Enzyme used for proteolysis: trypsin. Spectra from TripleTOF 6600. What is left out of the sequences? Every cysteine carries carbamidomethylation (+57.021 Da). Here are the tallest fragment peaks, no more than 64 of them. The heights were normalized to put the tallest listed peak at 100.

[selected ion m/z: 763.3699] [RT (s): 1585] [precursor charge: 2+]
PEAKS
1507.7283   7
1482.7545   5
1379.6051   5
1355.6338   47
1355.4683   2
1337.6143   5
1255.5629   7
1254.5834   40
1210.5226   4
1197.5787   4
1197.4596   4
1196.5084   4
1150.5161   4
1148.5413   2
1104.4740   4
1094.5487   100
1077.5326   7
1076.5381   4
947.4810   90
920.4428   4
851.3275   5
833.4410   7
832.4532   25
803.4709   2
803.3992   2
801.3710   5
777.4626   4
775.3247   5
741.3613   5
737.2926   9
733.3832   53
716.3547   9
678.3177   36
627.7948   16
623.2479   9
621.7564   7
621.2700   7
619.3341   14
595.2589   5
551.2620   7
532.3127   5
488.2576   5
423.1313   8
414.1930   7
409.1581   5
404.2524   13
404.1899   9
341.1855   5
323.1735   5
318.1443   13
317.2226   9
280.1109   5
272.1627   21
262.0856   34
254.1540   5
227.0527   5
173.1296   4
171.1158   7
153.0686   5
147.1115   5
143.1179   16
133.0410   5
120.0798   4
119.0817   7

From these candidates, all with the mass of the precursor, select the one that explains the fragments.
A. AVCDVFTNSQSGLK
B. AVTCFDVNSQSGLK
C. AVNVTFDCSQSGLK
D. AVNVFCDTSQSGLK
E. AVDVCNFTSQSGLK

Option B, AVTCFDVNSQSGLK. The b and y ion matches total 10 for A, 16 for B, 9 for C, 9 for D and 9 for E.

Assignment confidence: 0.99
Fragment matches: 147.11 (y1), 317.22 (y3), 404.25 (y4), 532.31 (y5), 619.33 (y6), 733.38 (y7), 832.45 (y8), 947.48 (y9), 1094.55 (y10), 1254.58 (y11), 627.79 (y11^2), 1355.63 (y12), 678.32 (y12^2), 171.12 (b2), 272.16 (b3), 1379.61 (b13), 716.35 (y7-NH3), 1076.54 (y10-H2O), 1077.53 (y10-NH3), 1337.61 (y12-H2O), 254.15 (b3-H2O), 1104.47 (b10-H2O), 143.12 (a2), 262.09 (int(TC)), 409.16 (int(TCF)), 423.13 (int(CFD)), 120.08 (imm. F)